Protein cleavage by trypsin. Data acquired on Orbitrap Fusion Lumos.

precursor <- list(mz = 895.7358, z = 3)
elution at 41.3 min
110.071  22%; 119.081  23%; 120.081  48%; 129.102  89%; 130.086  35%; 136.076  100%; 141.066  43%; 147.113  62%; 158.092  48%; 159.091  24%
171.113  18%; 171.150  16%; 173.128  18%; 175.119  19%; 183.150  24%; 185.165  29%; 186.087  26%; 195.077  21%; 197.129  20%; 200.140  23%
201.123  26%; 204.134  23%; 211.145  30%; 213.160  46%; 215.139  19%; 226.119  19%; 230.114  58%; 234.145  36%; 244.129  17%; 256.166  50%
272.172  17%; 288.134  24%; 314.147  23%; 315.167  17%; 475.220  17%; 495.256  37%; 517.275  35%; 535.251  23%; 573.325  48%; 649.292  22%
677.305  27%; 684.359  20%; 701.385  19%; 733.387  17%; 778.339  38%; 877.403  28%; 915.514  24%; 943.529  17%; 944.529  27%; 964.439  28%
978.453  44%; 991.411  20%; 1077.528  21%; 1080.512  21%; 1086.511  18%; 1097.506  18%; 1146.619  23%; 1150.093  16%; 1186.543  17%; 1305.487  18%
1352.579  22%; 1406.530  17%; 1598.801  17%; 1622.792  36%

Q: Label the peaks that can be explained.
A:
y1 147.113
y2 234.145
y4 535.251
y5 649.292
y6 778.339
y7 877.403
y8 978.453
y9 1077.528
y11 1352.579
y20^2 1186.543
b2 186.087
b3 314.147
y1-H2O 129.102
y1-NH3 130.086
a2 158.092
immonium F 120.081
immonium W 159.091

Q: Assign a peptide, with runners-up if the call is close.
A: NAQGNVVMDKFEC[Carbamidomethyl]DVTVENWDSK
Certainty: confident

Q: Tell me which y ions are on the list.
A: y1, y2, y4, y5, y6, y7, y8, y9, y11 and y20.

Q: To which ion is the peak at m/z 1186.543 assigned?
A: The signal at m/z 1186.543 corresponds to y20^2, namely the last 20 residues (GNVVMDKFECDVTVENWDSK), charge 2+.

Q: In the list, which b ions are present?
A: b2 and b3.